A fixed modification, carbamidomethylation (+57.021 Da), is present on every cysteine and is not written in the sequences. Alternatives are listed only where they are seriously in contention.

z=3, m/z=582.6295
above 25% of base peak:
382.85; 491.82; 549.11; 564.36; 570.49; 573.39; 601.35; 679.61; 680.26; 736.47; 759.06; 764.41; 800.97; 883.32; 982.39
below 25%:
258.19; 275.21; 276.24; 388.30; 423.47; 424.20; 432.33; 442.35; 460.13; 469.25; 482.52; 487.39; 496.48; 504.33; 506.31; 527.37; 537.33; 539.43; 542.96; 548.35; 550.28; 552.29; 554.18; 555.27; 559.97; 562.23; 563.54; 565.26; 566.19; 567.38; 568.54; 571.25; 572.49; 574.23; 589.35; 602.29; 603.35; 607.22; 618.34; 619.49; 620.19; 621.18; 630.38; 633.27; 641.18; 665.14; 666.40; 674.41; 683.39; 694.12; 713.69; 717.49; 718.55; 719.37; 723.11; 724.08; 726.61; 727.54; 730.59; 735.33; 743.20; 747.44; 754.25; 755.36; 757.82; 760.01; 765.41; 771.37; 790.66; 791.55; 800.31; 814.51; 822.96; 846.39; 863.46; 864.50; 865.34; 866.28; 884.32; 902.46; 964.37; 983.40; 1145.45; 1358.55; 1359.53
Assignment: SGSLDFFEVYNVLQK
Reliability: confident, 99%
PTMs: none
Formula: C81H120N18O25
Calculated monoisotopic mass: 1744.8672 Da
Precursor error: -0.3 ppm
Explained intensity: 58%
Measured neutral mass: 1744.867 Da
Fragment ions: 764.41 = y6+; 883.32 = b8+; 570.49 = y9++; 736.47 = b13++; 601.35 = y5+; 982.39 = b9+; 679.61 = b12++; 573.39 = b10++; 382.85 = y6++; 491.82 = b9++; 564.36 = b10-H2O++; 487.39 = y4+; 765.41 = y6+ 13C; 863.46 = y7+; 388.30 = y3+; 754.25 = b7+; 432.33 = y7++; 607.22 = b6+; 884.32 = b8+ 13C; 964.37 = b9-H2O+; 1358.55 = b12+; 442.35 = b8++; 800.31 = b14++; 983.40 = b9+ 13C; 865.34 = b8-H2O+; 275.21 = y2+; 460.13 = b5+; 630.38 = b11++; 602.29 = y5+ 13C; 1145.45 = b10+; 757.82 = y12++; 1359.53 = b12+ 13C; 469.25 = y4-H2O+; 755.36 = b7+ 13C; 864.50 = y7+ 13C; 846.39 = y7-NH3+; 866.28 = b8-H2O+ 13C; 258.19 = y2-NH3+

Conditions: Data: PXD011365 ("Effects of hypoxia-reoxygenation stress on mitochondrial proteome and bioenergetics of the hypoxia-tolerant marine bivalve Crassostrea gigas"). Sample: Magallana gigas. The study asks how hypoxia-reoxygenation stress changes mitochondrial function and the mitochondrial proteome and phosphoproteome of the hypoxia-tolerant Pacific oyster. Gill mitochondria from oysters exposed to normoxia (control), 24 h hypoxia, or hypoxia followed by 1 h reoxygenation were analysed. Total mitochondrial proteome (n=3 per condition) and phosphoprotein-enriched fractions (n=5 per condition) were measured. Conditions of this sample: material: gill mitochondria; extract: phosphoprotein-enriched mitochondrial proteins. Digestion: trypsin. Fragments were measured at unit resolution, so match them within 0.5 m/z.